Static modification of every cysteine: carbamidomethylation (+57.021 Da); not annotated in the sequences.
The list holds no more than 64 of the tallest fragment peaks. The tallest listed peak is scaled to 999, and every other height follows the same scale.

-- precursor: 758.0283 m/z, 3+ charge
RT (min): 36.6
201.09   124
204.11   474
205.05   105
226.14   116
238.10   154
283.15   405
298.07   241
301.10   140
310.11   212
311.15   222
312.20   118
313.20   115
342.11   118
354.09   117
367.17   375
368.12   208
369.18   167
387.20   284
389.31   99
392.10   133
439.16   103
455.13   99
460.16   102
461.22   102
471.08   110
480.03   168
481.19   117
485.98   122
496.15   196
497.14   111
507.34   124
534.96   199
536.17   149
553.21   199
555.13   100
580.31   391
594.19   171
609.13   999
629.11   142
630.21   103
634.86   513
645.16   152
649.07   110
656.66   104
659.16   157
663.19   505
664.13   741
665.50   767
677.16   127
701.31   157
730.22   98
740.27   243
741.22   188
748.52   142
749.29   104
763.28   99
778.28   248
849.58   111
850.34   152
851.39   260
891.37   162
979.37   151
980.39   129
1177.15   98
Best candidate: YFYHYNAHGDIIAISDSTGK
Estimated confidence: 99%
Modifications: none | Elemental formula: C104H146N26O32 | Calculated mass: 2271.0596 Da | Mass error: +1.5 ppm | Protein: tRNA nuclease WapA (wapA, Q07833) | Protein's organism: Bacillus subtilis | Neutral mass: 2271.063 Da | Order not shown by the fragments: Y1-F2, Y3-D10, S15-D16, S17-T18, G19-K20
Fragment annotation:
201.09   124 unassigned
204.11   474 y2
205.05   105 unassigned
226.14   116 unassigned
238.10   154 unassigned
283.15   405 a2
298.07   241 unassigned
301.10   140 unassigned
310.11   212 unassigned
311.15   222 b2
312.20   118 unassigned
313.20   115 unassigned
342.11   118 unassigned
354.09   117 y7^2+
367.17   375 unassigned
368.12   208 unassigned
369.18   167 unassigned
387.20   284 unassigned
389.31   99 unassigned
392.10   133 y4
439.16   103 unassigned
455.13   99 unassigned
460.16   102 unassigned
461.22   102 unassigned
471.08   110 unassigned
480.03   168 unassigned
481.19   117 unassigned
485.98   122 unassigned
496.15   196 unassigned
497.14   111 unassigned
507.34   124 unassigned
534.96   199 unassigned
536.17   149 unassigned
553.21   199 unassigned
555.13   100 unassigned
580.31   391 unassigned
594.19   171 y6
609.13   999 unassigned
629.11   142 unassigned
630.21   103 unassigned
634.86   513 b10^2+
645.16   152 unassigned
649.07   110 unassigned
656.66   104 unassigned
659.16   157 unassigned
663.19   505 unassigned
664.13   741 unassigned
665.50   767 unassigned
677.16   127 unassigned
701.31   157 unassigned
730.22   98 unassigned
740.27   243 unassigned
741.22   188 unassigned
748.52   142 unassigned
749.29   104 unassigned
763.28   99 unassigned
778.28   248 y8
849.58   111 unassigned
850.34   152 unassigned
851.39   260 unassigned
891.37   162 y9
979.37   151 unassigned
980.39   129 unassigned
1177.15   98 unassigned

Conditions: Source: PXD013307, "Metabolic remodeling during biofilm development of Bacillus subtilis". Organism(s): Bacillus subtilis subsp. subtilis NCIB 3610 = ATCC 6051 = DSM 10. Experimental condition: strain: NCIB 3610; material: pellicle biofilm cells; time: 28 h. Enzyme used for proteolysis: trypsin. Fragmentation was done with HCD. MS2 resolution: low (0.5 m/z tolerance).